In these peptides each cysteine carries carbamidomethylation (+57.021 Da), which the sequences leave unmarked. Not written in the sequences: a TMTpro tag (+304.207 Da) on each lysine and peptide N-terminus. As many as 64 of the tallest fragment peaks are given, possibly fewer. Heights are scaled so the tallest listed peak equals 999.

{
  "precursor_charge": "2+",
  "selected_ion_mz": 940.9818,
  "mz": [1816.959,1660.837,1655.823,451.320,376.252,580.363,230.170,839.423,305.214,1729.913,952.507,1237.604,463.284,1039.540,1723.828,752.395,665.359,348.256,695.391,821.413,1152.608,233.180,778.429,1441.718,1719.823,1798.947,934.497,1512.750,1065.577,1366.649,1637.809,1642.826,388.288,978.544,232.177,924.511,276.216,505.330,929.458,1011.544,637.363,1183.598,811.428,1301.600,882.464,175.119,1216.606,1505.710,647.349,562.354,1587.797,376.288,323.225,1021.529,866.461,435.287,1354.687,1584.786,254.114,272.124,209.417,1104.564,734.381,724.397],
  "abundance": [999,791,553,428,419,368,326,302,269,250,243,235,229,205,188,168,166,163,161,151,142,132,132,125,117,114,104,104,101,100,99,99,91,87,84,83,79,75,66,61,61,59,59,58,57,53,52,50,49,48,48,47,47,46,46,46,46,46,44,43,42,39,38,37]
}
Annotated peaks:
- intact tag, 305.214
- a1, 348.256
- b1, 376.252
- a2, 435.287
- y1, 451.320
- b2, 463.284
- y2-H2O, 562.354
- y2, 580.363
- a3, 637.363
- b3-H2O, 647.349
- b3, 665.359
- y3, 695.391
- a4, 724.397
- b4-H2O, 734.381
- b4, 752.395
- y4-CH4SO, 778.429
- a5, 811.428
- b5-H2O, 821.413
- b5, 839.423
- a6, 924.511
- y5, 929.458
- b6-H2O, 934.497
- b6, 952.507
- y6-CH4SO, 978.544
- a7, 1011.544
- b7-H2O, 1021.529
- b7, 1039.540
- y7-CH4SO, 1065.577
- y8-CH4SO, 1152.608
- y8, 1216.606
- b9-CH4SO, 1237.604
- b9, 1301.600
- y9-CH4SO, 1354.687
- b10-CH4SO, 1366.649
- y10-CH4SO, 1441.718
- y10, 1505.710
Top candidate: ASW(ox)SSLSM(ox)DEK - fairly high
Mods: oxidation on W3 and oxidation on M8 | Calculated mass: 1879.9483 Da | Error: +0.4 ppm | Explained intensity: 52% | Cleavages seen: 10 of 10 | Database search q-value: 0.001 | Residues the ladder does not order: none

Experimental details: organism=Homo sapiens. Protease used: trypsin. Note that the instrument was Q Exactive HF-X. Peaks come from MaxQuant's processed lists, in which most multiply charged fragments are given as 1+.